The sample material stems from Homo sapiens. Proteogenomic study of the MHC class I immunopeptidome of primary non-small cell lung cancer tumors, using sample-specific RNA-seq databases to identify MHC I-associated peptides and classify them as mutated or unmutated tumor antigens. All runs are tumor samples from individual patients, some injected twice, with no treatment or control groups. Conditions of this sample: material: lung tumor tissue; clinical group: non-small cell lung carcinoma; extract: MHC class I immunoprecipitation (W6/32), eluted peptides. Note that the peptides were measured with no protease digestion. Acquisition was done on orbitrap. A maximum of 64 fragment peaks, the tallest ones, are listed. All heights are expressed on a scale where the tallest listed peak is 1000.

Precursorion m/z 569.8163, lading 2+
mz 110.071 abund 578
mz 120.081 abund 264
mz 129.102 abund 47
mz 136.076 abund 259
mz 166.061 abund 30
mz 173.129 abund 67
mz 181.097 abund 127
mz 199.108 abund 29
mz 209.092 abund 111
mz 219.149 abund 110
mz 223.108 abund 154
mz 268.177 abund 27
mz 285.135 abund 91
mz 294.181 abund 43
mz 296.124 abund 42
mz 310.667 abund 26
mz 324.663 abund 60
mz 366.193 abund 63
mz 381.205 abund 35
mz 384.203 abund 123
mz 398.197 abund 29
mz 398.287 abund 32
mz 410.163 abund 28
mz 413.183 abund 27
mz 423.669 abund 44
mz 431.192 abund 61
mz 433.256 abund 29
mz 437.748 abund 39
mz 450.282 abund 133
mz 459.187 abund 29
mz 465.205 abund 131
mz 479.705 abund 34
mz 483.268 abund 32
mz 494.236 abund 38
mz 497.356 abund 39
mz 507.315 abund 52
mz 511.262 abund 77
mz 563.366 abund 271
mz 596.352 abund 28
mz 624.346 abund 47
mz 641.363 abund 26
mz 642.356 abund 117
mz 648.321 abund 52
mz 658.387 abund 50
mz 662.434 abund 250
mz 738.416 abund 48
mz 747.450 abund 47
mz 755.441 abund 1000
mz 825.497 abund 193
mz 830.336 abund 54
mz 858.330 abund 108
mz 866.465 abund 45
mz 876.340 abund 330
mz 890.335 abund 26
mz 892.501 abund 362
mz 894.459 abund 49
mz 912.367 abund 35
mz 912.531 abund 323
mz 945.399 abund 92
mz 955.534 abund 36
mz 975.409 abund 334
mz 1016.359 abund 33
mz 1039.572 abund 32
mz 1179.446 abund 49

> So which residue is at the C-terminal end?
The residue is phenylalanine (F).

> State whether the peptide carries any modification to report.
No, nothing to report.

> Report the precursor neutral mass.
Taking the proton mass 1.00728 off the m/z and then multiplying by 2 gives 1137.618 Da.

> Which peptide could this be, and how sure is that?
EPSYVIRKF (very high, 99%)

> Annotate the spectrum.
120.081 is Imm-F, 136.076 is Imm-Y, 199.108 is a_2, 209.092 is b_2-H2O, 294.181 is y_2, 296.124 is b_3-H2O, 398.287 is int(IRK), 433.256 is y_3-NH3, 450.282 is y_3, 459.187 is b_4-H2O, 497.356 is int(VIRK), 563.366 is y_4, 662.434 is y_5, 825.497 is y_6, 912.531 is y_7, 955.534 is b_8-H2O

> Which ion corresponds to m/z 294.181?
m/z 294.181 is identified as y_2, representing the last 2 residues (KF), charge 1+.

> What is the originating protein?
Vacuolar protein sorting-associated protein 11 homolog (VPS11, Q9H270), residues 419 to 427.

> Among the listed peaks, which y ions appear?
y2, y3, y4, y5, y6 and y7.